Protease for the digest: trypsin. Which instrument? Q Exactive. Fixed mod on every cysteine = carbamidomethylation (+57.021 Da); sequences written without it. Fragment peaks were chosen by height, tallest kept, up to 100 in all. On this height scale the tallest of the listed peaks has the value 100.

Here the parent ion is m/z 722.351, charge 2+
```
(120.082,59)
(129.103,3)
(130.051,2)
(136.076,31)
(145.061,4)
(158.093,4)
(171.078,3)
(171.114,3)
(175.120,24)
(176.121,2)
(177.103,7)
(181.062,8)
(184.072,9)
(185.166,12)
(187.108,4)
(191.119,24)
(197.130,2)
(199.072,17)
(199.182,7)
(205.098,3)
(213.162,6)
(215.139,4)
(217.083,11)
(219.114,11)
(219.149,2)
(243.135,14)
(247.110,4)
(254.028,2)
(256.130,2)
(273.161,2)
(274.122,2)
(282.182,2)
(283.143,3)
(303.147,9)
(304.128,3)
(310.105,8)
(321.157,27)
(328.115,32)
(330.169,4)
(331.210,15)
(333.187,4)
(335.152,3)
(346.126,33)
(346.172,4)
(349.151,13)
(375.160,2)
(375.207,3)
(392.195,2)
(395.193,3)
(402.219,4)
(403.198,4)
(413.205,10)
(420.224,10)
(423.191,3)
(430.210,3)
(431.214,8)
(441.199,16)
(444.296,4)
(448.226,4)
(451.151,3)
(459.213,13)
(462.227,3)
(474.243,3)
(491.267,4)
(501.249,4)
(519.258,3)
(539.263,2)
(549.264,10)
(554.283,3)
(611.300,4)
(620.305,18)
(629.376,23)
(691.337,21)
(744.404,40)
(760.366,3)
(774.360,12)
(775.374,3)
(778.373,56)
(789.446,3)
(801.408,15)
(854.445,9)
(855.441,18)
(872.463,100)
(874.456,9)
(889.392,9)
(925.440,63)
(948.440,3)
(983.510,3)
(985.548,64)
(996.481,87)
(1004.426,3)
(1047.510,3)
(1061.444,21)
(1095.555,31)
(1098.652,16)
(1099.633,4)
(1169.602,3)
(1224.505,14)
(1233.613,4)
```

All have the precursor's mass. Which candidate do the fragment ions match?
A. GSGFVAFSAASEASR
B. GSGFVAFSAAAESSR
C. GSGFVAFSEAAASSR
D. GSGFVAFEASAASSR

It is A, GSGFVAFSAASEASR. Matched b and y ions: 15 for A, 13 for B, 13 for C and 11 for D.

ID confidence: 99%
Ion assignments: 120.082 = imm. F; 145.061 = b(2); 158.093 = y(1)-NH3; 175.120 = y(1); 176.121 = y(1) isotope; 184.072 = b(3)-H2O; 321.157 = a(4); 333.187 = y(3); 346.172 = y(7) 2+; 349.151 = b(4); 420.224 = a(5); 430.210 = b(5)-H2O; 448.226 = b(5); 462.227 = y(4); 501.249 = b(6)-H2O; 519.258 = b(6); 539.263 = y(11)-H2O 2+; 549.264 = y(5); 620.305 = y(6); 691.337 = y(7); 760.366 = y(8)-H2O; 778.373 = y(8); 925.440 = y(9); 996.481 = y(10); 1095.555 = y(11)